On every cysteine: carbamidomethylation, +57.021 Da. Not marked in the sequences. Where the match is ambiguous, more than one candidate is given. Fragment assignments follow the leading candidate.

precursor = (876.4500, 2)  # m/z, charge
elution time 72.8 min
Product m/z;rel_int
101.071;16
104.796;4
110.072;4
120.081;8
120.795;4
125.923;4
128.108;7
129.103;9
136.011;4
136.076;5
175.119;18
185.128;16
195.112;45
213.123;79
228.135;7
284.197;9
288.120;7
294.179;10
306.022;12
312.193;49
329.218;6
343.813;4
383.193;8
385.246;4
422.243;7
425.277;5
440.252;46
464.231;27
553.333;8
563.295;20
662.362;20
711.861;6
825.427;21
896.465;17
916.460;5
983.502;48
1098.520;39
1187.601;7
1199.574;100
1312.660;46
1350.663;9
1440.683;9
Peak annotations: 175.12 -> y1, 464.23 -> y4, 563.30 -> y5, 662.36 -> y6, 825.43 -> y7, 896.47 -> y8, 983.50 -> y9, 1098.52 -> y10, 1199.57 -> y11, 1312.66 -> y12, 213.12 -> b2, 312.19 -> b3, 440.25 -> b4, 553.33 -> b5, 711.86 -> y13-H2O++, 195.11 -> b2-H2O, 294.18 -> b3-H2O, 422.24 -> b4-H2O, 128.11 -> a1, 185.13 -> a2, 284.20 -> a3, 228.14 -> int. VQ, 101.07 -> immonium Q, 136.08 -> immonium Y
Proposed sequence: [+42.0106]-IGVQLTDSAYVVASMR, high, 85%; or something else, very low, 15%
Molecular formula: C76H126N20O25S
Calculated monoisotopic mass: 1750.8924 Da
Precursor mass error: -3.9 ppm
Explained intensity: 85%
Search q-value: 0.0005
Protein: Phosphoenolpyruvate carboxykinase [GTP], mitochondrial (PCK2, Q16822)
Residues: 174-189
Organism: Homo sapiens
Precursor neutral mass: 1750.885 Da

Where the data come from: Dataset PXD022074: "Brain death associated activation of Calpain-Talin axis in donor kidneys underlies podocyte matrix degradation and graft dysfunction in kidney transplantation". Sample organism: Homo sapiens. Conditions of this sample: run type: fraction series; material: kidney cortex biopsy, pooled; fraction: gel slice 11. The proteins had been digested by trypsin. Spectra were acquired on Q Exactive HF.